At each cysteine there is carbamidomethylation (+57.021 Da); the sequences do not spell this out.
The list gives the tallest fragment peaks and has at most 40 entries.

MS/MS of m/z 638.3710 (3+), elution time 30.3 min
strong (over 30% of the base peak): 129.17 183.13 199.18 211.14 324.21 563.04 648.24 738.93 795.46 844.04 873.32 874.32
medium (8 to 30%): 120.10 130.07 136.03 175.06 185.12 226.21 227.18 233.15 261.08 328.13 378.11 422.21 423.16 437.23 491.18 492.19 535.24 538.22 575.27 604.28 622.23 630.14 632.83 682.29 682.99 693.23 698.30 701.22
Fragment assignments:
422.21 y4
648.24 y6
873.32 y8
575.27 y10 2+
632.83 y11 2+
738.93 y13 2+
795.46 y14 2+
844.04 y15 2+
563.04 y15 3+
227.18 b2
324.21 b3
199.18 a2
437.23 b4 or y8 2+
682.29 y12 2+ or b12 2+
136.03 imm(Y)
874.32 y8 M+1
Interpretation: LLPLLVDYIPKPETSSK (high, 99%)
Chemical formula: C90H149N19O26; Intensity explained: 60%; Cleavages seen: 8 of 16; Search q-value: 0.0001; Observed mass: 1912.091 Da; Stretches of unproven order: L5-V6, Y8-I9, P10-K11, P12-E13, T14-K17

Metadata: The study covers Drosophila melanogaster and Homo sapiens. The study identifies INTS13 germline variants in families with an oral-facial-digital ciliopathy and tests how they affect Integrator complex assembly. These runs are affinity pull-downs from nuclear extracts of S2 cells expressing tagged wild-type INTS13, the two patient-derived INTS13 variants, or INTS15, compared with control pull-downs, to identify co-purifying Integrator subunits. Sample details: strain: S2. Proteolytic enzyme: trypsin. Note that the instrument was Orbitrap Fusion. Expect fragment mass errors of up to 0.5 m/z.